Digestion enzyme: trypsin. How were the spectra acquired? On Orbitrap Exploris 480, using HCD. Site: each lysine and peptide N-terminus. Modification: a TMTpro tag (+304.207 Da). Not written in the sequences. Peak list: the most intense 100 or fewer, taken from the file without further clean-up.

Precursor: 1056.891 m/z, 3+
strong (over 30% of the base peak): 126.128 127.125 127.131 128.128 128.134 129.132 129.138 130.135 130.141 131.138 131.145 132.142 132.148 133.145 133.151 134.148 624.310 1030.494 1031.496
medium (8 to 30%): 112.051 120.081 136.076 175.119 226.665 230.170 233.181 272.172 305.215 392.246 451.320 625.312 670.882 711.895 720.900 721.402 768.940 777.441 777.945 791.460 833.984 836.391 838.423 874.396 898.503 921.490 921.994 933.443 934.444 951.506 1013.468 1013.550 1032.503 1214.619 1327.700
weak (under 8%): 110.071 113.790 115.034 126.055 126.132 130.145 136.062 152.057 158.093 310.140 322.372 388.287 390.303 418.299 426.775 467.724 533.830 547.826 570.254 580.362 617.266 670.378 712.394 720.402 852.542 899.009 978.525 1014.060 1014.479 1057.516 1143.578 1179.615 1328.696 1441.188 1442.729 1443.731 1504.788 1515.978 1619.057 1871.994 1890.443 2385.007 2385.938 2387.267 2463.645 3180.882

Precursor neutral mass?
3167.651 Da [(m/z − 1.00728) × 3].

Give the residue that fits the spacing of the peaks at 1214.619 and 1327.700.
gap=113.081; residue=leucine or isoleucine (L/I); residue mass=113.084

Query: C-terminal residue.
Arginine, R.

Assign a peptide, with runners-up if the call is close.
SSSTGNLLDKDDLAIPPPDYGAASR 0.99

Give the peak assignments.
126.128 → reporter
126.132 → reporter
127.125 → reporter
127.131 → reporter
128.128 → reporter
128.134 → reporter
129.132 → reporter
129.138 → reporter
130.135 → reporter
130.141 → reporter
130.145 → reporter
131.138 → reporter
131.145 → reporter
132.142 → reporter
132.148 → reporter
133.145 → reporter
133.151 → reporter
134.148 → reporter
136.076 → immonium Y
158.093 → y1-NH3
175.119 → y1
305.215 → intact tag
310.140 → int PPD
392.246 → b1
570.254 → int PPPDY
624.310 → y6
625.312 → y6 isotope
836.391 → y8
838.423 → b6
921.490 → b12²⁺
921.994 → b12²⁺ isotope
933.443 → y9
934.444 → y9 isotope
951.506 → b7
1013.468 → y10-NH3
1013.550 → b14²⁺
1014.060 → b14²⁺ isotope
1014.479 → y10-NH3 isotope
1030.494 → y10
1031.496 → y10 isotope
1032.503 → y10 2nd isotope
1143.578 → y11
1179.615 → b9
1214.619 → y12
1327.700 → y13
1328.696 → y13 isotope
1442.729 → y14
1443.731 → y14 isotope